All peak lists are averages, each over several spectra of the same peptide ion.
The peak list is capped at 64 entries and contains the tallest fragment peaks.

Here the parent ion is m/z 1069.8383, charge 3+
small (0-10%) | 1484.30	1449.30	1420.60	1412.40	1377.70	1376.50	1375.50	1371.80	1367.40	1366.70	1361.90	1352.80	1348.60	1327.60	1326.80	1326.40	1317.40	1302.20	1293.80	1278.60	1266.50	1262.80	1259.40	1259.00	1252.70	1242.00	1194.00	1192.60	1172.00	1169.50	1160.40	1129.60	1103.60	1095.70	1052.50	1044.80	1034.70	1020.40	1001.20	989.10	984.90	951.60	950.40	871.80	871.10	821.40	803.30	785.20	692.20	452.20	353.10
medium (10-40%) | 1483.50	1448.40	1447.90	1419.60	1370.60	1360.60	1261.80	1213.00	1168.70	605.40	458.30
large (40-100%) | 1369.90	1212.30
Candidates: {"ELAGVSEVSFTEFAAEKGYELEESFPADR": "99%"}
Modified residues: none | Formula: C143H211N33O51 | Bond coverage: 15 of 28
Assignments: y(24)(2+) = 1369.90; y(21)(2+) = 1212.30; y(22)(2+) = 1261.80; y(27)(2+) = 1483.50; y(24)-H2O(2+) = 1360.60; y(20)(2+) = 1168.70; y(5) = 605.40; y(25)(2+) = 1419.60; y(26)(2+) = 1447.90; y(4) = 458.30; b(22)(2+) = 1194.00; y(23)(2+) = 1326.40; y(6) = 692.20; y(8) = 950.40; y(7) = 821.40; y(15)(2+) = 871.10; b(25)-H2O(2+) = 1366.70; b(4)-H2O = 353.10; b(24)(2+) = 1302.20; b(5)-H2O = 452.20; y(8)+i = 951.60; b(21)(2+) = 1129.60; y(10) = 1192.60

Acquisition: Taxon: Escherichia coli. Precursor fragmentation: CID. The fragment scans are low resolution (about ±0.5 m/z).